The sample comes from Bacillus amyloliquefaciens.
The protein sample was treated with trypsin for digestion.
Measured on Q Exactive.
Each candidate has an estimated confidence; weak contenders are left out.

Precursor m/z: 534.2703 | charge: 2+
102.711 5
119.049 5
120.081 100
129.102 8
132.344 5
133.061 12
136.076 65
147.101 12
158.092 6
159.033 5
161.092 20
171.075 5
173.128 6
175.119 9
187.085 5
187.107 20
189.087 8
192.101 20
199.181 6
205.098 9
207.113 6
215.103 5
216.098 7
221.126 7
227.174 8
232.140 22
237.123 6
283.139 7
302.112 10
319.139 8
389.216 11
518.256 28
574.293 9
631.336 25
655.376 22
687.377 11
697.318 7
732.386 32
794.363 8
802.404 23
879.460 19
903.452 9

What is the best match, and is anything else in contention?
{"TSFTLEGNAK": "99%"}

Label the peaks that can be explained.
120.081 imm. F | 129.102 y1-H2O+ | 161.092 a2+ | 171.075 b2-H2O+ | 189.087 b2+ | 389.216 y4+ | 518.256 y5+ | 631.336 y6+ | 732.386 y7+ | 879.460 y8+

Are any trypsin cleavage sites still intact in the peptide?
None.

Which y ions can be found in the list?
y4, y5, y6, y7 and y8.

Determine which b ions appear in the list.
b2.